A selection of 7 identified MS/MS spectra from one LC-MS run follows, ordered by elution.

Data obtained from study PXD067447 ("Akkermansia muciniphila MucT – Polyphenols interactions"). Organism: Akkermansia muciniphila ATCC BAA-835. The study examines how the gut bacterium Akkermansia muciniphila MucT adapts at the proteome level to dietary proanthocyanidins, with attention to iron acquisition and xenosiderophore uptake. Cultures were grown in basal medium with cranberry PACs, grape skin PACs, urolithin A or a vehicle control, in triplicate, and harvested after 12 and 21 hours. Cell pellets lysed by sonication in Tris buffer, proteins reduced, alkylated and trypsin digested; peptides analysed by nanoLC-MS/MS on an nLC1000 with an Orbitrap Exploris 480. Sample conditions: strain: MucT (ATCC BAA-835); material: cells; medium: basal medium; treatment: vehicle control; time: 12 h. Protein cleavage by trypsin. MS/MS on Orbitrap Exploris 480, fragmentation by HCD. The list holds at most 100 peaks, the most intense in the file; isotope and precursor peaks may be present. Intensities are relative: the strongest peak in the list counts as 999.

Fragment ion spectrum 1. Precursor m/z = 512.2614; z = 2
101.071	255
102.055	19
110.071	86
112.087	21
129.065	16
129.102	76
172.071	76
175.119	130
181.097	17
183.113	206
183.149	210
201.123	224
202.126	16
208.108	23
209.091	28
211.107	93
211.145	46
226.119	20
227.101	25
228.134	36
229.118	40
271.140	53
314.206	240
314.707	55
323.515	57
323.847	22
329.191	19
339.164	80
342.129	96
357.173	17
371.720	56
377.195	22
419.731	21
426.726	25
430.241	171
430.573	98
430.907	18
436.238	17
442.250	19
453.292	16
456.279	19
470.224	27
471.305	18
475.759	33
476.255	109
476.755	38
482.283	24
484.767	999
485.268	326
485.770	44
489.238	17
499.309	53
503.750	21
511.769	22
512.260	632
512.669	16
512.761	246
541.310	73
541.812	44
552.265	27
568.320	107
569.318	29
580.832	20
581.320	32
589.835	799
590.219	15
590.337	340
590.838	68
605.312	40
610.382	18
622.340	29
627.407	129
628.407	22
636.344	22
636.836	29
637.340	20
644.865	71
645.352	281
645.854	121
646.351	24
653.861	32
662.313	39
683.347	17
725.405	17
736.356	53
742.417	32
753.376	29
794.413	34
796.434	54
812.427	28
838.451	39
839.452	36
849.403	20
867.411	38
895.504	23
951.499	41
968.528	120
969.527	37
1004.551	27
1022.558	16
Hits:
#1 GNVMYAGRR - 0.90
Monoisotopic mass: 1022.5080 Da | Explained intensity: 17% | Bonds covered: 4 of 8 | Protein match: Argininosuccinate synthase (argG, B2UP27) | Position in protein: 373-381 | Order taken from the database: G1-N2, Y5-R8
Annotated peaks:
112.087,imm. R-NH3
172.071,b2
175.119,y1
271.140,b3
377.195,y6++
426.726,y7++
442.250,y4-NH3
503.750,precursor-NH3++
512.260,precursor++
512.761,precursor++ iso1
605.312,y5-NH3
622.340,y5
736.356,y6-NH3
753.376,y6
849.403,b8
Likely also present: KVLDPAQPR/2 at m/z 512.30, with b4 456.279, y5 568.320, y6 683.347, y7 796.434, y8 895.504

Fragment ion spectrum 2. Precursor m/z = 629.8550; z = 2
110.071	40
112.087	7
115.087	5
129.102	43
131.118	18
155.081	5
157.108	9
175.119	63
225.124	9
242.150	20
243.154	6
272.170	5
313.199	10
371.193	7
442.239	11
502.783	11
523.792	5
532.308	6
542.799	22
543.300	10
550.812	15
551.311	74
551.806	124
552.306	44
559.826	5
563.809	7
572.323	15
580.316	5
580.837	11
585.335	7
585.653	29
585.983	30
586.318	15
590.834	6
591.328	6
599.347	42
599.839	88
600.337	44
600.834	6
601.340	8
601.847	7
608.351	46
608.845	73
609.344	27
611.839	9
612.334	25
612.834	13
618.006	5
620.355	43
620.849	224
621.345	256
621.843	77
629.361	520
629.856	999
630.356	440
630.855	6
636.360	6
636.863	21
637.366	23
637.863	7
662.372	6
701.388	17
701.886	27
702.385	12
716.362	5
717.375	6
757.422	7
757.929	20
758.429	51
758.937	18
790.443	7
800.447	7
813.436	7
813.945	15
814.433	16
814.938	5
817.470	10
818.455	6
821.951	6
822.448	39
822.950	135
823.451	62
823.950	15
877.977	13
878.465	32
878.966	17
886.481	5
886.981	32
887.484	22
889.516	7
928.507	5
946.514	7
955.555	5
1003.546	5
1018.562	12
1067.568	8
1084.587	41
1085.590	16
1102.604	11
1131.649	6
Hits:
#1 VGREPFRLER - 0.99
Monoisotopic mass: 1257.6942 Da | Explained intensity: 55% | Bonds covered: 6 of 9 | Protein match: Glycosyl transferase family 9 (Amuc_0755, B2UQ56) | Position in protein: 135-144 | Order taken from the database: P5-L8
Annotated peaks:
112.087,imm. R-NH3
129.102,a2
157.108,y1-H2O
175.119,y1
313.199,b3
442.239,b4
542.799,b9++
543.300,b9++ iso1
551.806,y8++
552.306,y8++ iso1
580.316,y9++
620.849,precursor-H2O++
621.345,precursor-NH3++
621.843,precursor-NH3++ iso1
629.856,precursor++
630.356,precursor++ iso1
630.855,precursor++ iso2
800.447,y6-NH3
817.470,y6
928.507,y7-H2O
946.514,y7
955.555,b8
1067.568,b9-NH3
1084.587,b9
1085.590,b9 iso1
1102.604,y8

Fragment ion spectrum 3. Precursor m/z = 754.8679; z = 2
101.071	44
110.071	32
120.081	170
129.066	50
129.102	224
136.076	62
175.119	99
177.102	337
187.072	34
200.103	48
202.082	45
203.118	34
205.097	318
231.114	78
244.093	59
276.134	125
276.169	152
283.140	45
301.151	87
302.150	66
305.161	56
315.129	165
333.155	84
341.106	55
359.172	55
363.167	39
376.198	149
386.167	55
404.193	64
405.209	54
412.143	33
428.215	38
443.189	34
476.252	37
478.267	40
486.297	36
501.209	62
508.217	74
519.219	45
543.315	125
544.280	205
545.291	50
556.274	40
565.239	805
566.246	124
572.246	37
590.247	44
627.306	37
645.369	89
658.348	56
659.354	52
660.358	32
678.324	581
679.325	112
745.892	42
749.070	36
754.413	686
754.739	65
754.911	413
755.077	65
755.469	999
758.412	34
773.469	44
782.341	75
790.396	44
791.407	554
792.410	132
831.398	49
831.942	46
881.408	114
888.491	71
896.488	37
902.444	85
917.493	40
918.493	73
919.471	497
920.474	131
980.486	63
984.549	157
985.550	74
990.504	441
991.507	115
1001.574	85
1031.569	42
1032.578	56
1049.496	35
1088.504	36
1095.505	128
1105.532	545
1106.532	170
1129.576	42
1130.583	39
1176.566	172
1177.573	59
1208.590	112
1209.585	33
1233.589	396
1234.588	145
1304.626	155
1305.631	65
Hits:
#1 GFAGADAQLIGCETR - 0.90
Monoisotopic mass: 1507.7089 Da | Explained intensity: 58% | Bonds covered: 13 of 14 | Protein match: FAD dependent oxidoreductase (Amuc_0116, B2ULR7) | Position in protein: 461-475 | Order taken from the database: G1-F2
Annotated peaks:
101.071,imm. Q
120.081,imm. F
129.066,int. AG
175.119,y1
177.102,a2
187.072,int. AD
200.103,int. AQ
205.097,b2
244.093,int. GAD
276.134,b3
276.169,y2
305.161,a4
315.129,int. DAQ
333.155,b4
376.198,a5
386.167,int. ADAQ
404.193,b5
405.209,y3
428.215,int. DAQL
501.209,b6-H2O
508.217,y4
519.219,b6
565.239,y5
566.246,y5 iso1
572.246,b7-H2O
678.324,y6
679.325,y6 iso1
791.407,y7
792.410,y7 iso1
831.398,b9
902.444,y8-NH3
919.471,y8
920.474,y8 iso1
990.504,y9
991.507,y9 iso1
1088.504,y10-NH3
1105.532,y10
1106.532,y10 iso1
1176.566,y11
1177.573,y11 iso1
1233.589,y12
1234.588,y12 iso1
1304.626,y13
1305.631,y13 iso1

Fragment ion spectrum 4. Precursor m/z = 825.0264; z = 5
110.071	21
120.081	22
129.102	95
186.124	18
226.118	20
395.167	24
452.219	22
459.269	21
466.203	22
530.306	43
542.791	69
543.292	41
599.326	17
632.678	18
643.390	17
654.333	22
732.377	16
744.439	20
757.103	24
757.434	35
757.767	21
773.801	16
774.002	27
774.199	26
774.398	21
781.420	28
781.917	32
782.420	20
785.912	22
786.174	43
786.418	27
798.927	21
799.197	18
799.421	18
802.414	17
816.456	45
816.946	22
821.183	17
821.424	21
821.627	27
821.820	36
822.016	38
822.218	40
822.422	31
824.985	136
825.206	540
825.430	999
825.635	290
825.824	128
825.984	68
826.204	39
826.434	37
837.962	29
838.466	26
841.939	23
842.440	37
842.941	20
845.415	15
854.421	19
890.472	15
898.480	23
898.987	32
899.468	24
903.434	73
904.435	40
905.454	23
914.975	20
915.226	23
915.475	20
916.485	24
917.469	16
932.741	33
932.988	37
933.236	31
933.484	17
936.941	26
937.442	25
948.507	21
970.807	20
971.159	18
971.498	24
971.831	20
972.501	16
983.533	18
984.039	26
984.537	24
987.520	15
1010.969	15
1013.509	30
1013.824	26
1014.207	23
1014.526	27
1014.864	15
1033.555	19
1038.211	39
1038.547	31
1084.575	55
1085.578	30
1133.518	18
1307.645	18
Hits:
#1 DAAHAAFMDKMVRDELAFAGNGKIYSVKPAGDTLAVANR - 0.90
Monoisotopic mass: 4120.0623 Da | Explained intensity: 16% | Bonds covered: 12 of 38 | Protein match: Alpha-N-acetylglucosaminidase (Amuc_1220, B2URG0) | Position in protein: 684-722 | Order taken from the database: D1-H4, A6-A17, F18-K23, Y25-K28, G31-D32, V36-R39
Annotated peaks:
110.071,imm. H
120.081,imm. F
226.118,int. PAG
395.167,b4
459.269,y4
466.203,b5
530.306,y5
542.791,y11++
543.292,y11++ iso1
643.390,y6
744.439,y7
781.420,y15++
781.917,y15++ iso1
782.420,y15++ iso2
821.424,precursor-H2O^5
821.627,precursor-H2O^5 iso1
837.962,y16++
838.466,y16++ iso1
842.440,y8-NH3
898.480,y9-H2O
899.468,y9-NH3
916.485,y9
936.941,b17++
937.442,b17++ iso1
987.520,y10
1084.575,y11
1085.578,y11 iso1

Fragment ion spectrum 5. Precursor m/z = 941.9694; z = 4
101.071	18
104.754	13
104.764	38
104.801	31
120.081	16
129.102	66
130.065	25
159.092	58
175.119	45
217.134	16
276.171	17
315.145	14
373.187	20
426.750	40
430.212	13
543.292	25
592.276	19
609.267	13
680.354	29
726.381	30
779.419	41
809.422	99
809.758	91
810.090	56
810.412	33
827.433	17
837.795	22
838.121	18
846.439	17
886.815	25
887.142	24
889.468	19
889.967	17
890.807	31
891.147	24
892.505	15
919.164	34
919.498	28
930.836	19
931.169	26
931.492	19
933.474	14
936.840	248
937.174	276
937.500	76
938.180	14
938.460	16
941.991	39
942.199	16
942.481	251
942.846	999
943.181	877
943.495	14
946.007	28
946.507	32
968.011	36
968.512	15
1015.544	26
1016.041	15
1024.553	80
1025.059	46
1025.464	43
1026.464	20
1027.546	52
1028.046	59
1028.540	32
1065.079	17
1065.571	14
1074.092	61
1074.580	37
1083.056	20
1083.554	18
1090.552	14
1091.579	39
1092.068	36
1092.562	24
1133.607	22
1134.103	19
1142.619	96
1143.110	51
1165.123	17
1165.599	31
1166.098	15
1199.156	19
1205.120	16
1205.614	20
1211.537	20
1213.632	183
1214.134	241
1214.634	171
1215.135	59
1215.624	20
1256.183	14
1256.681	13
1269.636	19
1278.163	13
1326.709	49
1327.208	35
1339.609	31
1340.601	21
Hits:
#1 FKDSMSITDWQPFQYLEQHGSKGKVTPAFYTK - 0.99
Monoisotopic mass: 3763.8345 Da | Explained intensity: 27% | Bonds covered: 12 of 31 | Protein match: Peptidase M16 domain protein (Amuc_0576, B2UPD6) | Position in protein: 1079-1110 | Order taken from the database: F1-K2, D3-M5, S6-D9, E17-V25, P27-K32
Annotated peaks:
101.071,imm. Q
120.081,imm. F
129.102,y1-H2O
159.092,imm. W
276.171,b2
373.187,b3-H2O
609.267,b5
726.381,y6
809.422,y21+++
809.758,y21+++ iso1
810.090,y21+++ iso2
810.412,y7-NH3
827.433,y7
889.468,y16++
889.967,y16++ iso1
946.007,y17++
946.507,y17++ iso1
1025.464,b9
1026.464,b9 iso1
1027.546,y18++
1028.046,y18++ iso1
1028.540,y18++ iso2
1083.056,y19-NH3++
1083.554,y19-NH3++ iso1
1091.579,y19++
1165.123,y20++
1211.537,b10
1213.632,y21++
1214.134,y21++ iso1
1214.634,y21++ iso2
1215.135,y21++ iso3
1339.609,b11
1340.601,b11 iso1
Likely also present: APFNLHVLAQEAALAALEDREHVRR/3 at m/z 942.85, with y1 175.119, b4 430.212, b5 543.292, b6 680.354, b7 779.419, b8 892.505

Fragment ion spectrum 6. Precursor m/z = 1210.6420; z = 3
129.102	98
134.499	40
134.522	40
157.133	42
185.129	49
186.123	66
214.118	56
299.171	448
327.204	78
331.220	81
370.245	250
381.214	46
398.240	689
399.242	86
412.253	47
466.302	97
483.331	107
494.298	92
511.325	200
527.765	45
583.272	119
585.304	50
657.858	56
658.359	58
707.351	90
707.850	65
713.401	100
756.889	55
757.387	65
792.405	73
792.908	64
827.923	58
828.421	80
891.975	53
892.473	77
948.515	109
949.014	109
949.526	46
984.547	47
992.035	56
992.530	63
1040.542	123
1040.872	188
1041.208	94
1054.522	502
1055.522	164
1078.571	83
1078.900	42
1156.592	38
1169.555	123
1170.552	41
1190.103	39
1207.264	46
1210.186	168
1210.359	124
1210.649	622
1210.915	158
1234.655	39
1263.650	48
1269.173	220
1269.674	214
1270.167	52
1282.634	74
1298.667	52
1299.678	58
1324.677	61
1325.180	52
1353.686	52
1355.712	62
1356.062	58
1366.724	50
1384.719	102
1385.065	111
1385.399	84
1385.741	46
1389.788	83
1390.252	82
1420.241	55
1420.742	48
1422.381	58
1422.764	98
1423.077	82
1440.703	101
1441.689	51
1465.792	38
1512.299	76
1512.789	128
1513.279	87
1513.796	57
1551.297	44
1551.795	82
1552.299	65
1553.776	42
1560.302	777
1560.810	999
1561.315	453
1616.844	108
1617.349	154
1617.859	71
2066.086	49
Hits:
#1 ALNVLPEDLQPFQKGLIAEISALDPEDKYGFAK - 0.99
Monoisotopic mass: 3628.9029 Da | Explained intensity: 64% | Bonds covered: 13 of 32 | Protein match: Thioredoxin domain (Amuc_1841, B2UN47) | Position in protein: 175-207 | Order taken from the database: A1-L2, P6-Q10, P11-E19, S21-A22, P25-E26, Y29-K33
Annotated peaks:
129.102,y1-H2O
157.133,a2
185.129,b2
186.123,int. KG
214.118,int. NV
299.171,b3
327.204,int. LNV
370.245,a4
381.214,b4-NH3
398.240,b4
399.242,b4 iso1
483.331,a5
494.298,b5-NH3
511.325,b5
527.765,y9++
583.272,int. PEDLQ
585.304,y5
713.401,y6
828.421,y7
1054.522,y9
1055.522,y9 iso1
1169.555,y10
1170.552,y10 iso1
1210.649,precursor+++
1269.173,y23++
1269.674,y23++ iso1
1270.167,y23++ iso2
1282.634,y11
1324.677,y24-NH3++
1325.180,y24-NH3++ iso1
1440.703,y13
1551.297,y28-H2O++
1551.795,y28-H2O++ iso1
1552.299,y28-H2O++ iso2
1553.776,y14
1560.302,y28++
1560.810,y28++ iso1
1561.315,y28++ iso2
1616.844,y29++
1617.349,y29++ iso1
1617.859,y29++ iso2

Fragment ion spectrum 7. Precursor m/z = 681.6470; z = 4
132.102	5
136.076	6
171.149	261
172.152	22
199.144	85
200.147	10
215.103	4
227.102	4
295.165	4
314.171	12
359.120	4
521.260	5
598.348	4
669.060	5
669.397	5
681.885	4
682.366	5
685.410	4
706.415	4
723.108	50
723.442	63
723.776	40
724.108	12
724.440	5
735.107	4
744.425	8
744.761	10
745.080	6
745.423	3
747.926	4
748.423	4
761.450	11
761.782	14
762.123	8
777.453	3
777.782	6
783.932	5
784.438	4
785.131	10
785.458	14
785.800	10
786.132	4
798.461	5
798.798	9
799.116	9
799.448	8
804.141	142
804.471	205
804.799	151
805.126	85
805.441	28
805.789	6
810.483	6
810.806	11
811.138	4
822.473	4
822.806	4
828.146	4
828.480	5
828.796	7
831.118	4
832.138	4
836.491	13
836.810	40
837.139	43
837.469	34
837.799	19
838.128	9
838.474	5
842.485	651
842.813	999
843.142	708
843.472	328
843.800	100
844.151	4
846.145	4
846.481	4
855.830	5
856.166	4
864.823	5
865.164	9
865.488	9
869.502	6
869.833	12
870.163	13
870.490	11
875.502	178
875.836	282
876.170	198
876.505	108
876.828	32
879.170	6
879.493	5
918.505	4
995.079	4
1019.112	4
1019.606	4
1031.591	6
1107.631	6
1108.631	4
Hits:
#1 VVDGADIGRLLKRVAELLQRPEYL - 0.90
Monoisotopic mass: 2722.5494 Da | Explained intensity: 87% | Bonds covered: 12 of 23 | Protein match: Dihydrolipoamide acetyltransferase component of pyruvate dehydrogenase complex (Amuc_0885, B2UQI3) | Position in protein: 401-424 | Order taken from the database: G8-E16, L18-R20, P21-E22
Annotated peaks:
132.102,y1
136.076,imm. Y
171.149,a2
172.152,a2 iso1
199.144,b2
200.147,b2 iso1
215.103,int. VD
227.102,int. PE
295.165,y2
314.171,b3
359.120,int. DGAD
521.260,y4
685.410,y17+++
723.108,y18+++
723.442,y18+++ iso1
723.776,y18+++ iso2
724.108,y18+++ iso3
735.107,b20+++
761.450,y19+++
761.782,y19+++ iso1
762.123,y19+++ iso2
785.131,y20+++
804.141,y21+++
804.471,y21+++ iso1
804.799,y21+++ iso2
842.485,y22+++
842.813,y22+++ iso1
843.142,y22+++ iso2
843.472,y22+++ iso3
864.823,b23+++
865.164,b23+++ iso1
875.502,y23+++
875.836,y23+++ iso1
876.170,y23+++ iso2
876.505,y23+++ iso3
918.505,y7
1019.112,y17-NH3++
1019.606,y17-NH3++ iso1
1031.591,y8